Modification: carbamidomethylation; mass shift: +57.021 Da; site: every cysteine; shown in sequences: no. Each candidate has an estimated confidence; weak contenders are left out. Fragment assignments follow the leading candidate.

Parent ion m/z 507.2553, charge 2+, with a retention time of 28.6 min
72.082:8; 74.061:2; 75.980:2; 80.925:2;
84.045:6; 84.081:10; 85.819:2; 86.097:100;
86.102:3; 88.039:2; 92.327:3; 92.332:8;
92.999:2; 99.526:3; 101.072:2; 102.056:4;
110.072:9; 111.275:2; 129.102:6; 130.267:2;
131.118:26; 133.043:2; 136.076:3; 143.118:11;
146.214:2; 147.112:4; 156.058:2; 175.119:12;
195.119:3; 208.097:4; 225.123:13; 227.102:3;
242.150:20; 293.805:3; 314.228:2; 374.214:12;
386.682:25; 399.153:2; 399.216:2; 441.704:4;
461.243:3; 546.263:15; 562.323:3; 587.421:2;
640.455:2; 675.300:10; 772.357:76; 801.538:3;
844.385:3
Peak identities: 175.119 y1, 374.214 y3, 546.263 y5, 675.300 y6, 772.357 y7, 386.682 y7(2+), 242.150 b2, 441.704 y8-18(2+), 225.123 b2-17, 227.102 int. PE, 399.153 int. PEGD, 84.045 imm E-18, 86.097 imm L/I, 88.039 imm D, 101.072 imm Q, 102.056 imm E
Peptide call: IQPEGDAQR
How sure: very strong
PTMs: none; Chemical formula: C41H68N14O16; Theoretical neutral mass: 1012.4938 Da; Precursor mass error: +2.2 ppm; Bond coverage: 5 of 8; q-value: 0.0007; From protein: Complex I assembly factor TIMMDC1, mitochondrial (Timmdc1, Q8BUY5); Residues: 257-265; Protein's organism: Mus musculus; Residues the ladder does not order: I1-Q2, G5-D6, A7-Q8

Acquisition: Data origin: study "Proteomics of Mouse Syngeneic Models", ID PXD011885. Source species: Mus musculus. Conditions of this sample: strain: LLCsr; tumor type: lung cancer; extract: membrane-enriched fraction. Cleaved with trypsin. The mass spectrometer used was Q Exactive, with HCD as the fragmentation method.